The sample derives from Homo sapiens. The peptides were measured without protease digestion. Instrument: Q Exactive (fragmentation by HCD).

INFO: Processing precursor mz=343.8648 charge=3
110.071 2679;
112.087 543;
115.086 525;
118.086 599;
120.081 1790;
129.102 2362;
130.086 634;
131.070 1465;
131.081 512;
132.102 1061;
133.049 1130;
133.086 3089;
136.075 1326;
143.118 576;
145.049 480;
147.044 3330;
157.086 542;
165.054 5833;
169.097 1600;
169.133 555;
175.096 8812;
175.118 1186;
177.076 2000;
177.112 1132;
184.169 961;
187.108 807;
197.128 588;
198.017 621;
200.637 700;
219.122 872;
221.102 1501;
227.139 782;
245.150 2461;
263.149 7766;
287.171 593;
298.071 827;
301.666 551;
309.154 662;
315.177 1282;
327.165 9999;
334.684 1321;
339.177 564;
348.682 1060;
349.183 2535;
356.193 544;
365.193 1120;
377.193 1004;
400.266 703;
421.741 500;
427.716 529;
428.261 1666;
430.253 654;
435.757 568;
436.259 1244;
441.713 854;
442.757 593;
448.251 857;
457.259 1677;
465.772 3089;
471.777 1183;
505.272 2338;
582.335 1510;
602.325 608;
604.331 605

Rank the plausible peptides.
SARLPGVSRS (99%)

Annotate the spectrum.
112.087: immonium R-NH3, 131.081: a2, 175.096: y3²⁺, 301.666: y6²⁺, 315.177: b3, 349.183: y3, 400.266: a4, 428.261: b4, 436.259: y8²⁺, 448.251: y4, 471.777: y9²⁺, 505.272: y5, 582.335: b6, 602.325: y6

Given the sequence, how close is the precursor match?
Taking 343.8648 as the calculated m/z, the error equals -0.1 ppm.